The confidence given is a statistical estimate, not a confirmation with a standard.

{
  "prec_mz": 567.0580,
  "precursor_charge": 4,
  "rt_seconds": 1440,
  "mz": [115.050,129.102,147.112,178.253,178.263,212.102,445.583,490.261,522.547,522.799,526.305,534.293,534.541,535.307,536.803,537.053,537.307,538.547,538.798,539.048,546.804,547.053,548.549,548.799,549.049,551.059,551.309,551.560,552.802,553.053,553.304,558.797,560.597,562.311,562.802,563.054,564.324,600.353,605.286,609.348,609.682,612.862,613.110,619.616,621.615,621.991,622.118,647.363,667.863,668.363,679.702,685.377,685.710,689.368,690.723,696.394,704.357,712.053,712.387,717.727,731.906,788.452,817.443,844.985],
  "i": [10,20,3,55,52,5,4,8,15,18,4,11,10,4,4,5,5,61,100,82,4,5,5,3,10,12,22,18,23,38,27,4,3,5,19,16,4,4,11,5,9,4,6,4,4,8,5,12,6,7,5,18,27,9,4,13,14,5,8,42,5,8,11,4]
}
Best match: GGPNNHLLKNM[Oxidation]KKIVDQNTK, very high, 99%
Mass error: -1.3 ppm
Share of listed intensity explained: 67%
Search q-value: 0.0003
From protein: Carboxypeptidase E (CPE, P16870)
Residues whose order the peaks leave open: N10-K13, Q17-T19
Peak assignments: 115.05 b2; 129.10 y1-18; 147.11 y1; 212.10 b3; 490.26 y4; 538.55 y18^4+; 538.80 y18^4+ 13C; 539.05 y18^4+ 13C2; 551.06 parent-64^4+; 551.31 parent-64^4+ 13C; 551.56 parent-64^4+ 13C2; 552.80 y19^4+; 553.05 y19^4+ 13C; 553.30 y19^4+ 13C2; 562.80 parent-17^4+; 563.05 parent-17^4+ 13C; 605.29 y5; 609.35 y15^3+; 609.68 y15^3+ 13C; 647.36 y16^3+; 667.86 y11^2+; 668.36 y11^2+ 13C; 685.38 y17^3+; 685.71 y17^3+ 13C; 704.36 y6; 717.73 y18^3+; 731.91 y12^2+; 788.45 y13^2+; 817.44 y7; 844.99 y14^2+

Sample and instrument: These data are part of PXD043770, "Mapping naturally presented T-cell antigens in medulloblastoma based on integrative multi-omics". Sample: Homo sapiens. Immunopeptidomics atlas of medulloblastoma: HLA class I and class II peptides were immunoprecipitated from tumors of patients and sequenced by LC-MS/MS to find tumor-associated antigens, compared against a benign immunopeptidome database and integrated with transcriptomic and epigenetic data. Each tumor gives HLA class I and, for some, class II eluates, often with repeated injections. The peptides were not produced by a protease digestion step. Setup: Orbitrap Fusion Lumos, HCD.